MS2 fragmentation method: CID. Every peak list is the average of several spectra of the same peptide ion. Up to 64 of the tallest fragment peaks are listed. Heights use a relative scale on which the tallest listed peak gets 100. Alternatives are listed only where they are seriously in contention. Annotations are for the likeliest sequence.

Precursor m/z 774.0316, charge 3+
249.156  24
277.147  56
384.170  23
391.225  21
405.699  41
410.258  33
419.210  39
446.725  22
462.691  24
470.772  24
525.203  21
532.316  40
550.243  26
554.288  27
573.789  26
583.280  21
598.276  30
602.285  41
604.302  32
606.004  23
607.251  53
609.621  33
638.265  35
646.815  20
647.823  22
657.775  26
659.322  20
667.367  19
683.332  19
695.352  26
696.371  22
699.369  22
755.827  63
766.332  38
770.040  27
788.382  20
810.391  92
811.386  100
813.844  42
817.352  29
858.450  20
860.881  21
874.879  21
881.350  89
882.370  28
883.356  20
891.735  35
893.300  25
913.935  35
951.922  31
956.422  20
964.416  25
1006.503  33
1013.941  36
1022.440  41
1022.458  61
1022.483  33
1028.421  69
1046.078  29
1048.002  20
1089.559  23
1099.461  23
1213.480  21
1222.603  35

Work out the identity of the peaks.
ion	m/z
y5	638.27
y6	766.33
y7	881.35
y8	1028.42
y9	1099.46
y9++	550.24
y10	1213.48
y10++	607.25
y11++	657.78
y13++	755.83
y18++	1022.46
b2	277.15
b4	419.21
b6	695.35
b7	810.39
b9	1006.50
y7-CH4SO	817.35
y8-CH4SO	964.42
y15-H2O++	860.88
y18-NH3++	1013.94
b10-H2O	1089.56
a2	249.16
a4	391.23
a6	667.37

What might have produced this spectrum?
1. IYAAYIDPVTNAFDQTQM[Oxidation]DK - 0.99

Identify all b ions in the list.
b2, b4, b6, b7 and b9.

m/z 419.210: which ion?
The annotation at m/z 419.210 is b4, which stands for the first 4 residues (IYAA), charge 1+.

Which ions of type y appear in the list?
y5, y6, y7, y8, y9, y10, y11, y13 and y18.